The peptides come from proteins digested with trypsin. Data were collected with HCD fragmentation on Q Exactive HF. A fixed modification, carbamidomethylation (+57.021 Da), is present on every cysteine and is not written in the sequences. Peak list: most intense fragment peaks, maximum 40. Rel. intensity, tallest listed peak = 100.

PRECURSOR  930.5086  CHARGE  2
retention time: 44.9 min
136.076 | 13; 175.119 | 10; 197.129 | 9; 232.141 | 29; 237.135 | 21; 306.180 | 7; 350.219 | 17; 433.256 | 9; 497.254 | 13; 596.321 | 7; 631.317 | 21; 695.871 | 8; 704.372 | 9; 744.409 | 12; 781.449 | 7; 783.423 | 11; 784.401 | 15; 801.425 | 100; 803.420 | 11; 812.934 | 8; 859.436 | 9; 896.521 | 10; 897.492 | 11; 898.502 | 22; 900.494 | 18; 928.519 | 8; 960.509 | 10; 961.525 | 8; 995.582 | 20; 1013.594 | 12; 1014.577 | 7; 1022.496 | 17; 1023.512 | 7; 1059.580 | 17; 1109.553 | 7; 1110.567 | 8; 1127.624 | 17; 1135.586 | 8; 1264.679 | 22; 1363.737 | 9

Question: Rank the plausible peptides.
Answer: VHLM[Oxidation]VHNLVPPFLDGR
P(correct): 0.90

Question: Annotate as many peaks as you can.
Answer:
  801.425 y7
  232.141 y2
  898.502 precursor-CH4SO++
  1264.679 y11
  237.135 b2
  995.582 b9-CH4SO
  900.494 y8
  1127.624 y10
  350.219 b3
  1059.580 b9
  784.401 y7-NH3
  497.254 b4
  783.423 b7-CH4SO
  175.119 y1
  960.509 b8
  1363.737 y12
  197.129 int. VP
  433.256 b4-CH4SO
  704.372 y6
  596.321 b5

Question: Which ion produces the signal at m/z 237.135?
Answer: Ion b2 is the peak at m/z 237.135: the first 2 residues (VH), charge 1+.

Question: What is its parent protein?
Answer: Pre-mRNA-splicing factor ATP-dependent RNA helicase PRP16 (DHX38, Q92620), residues 405 to 420.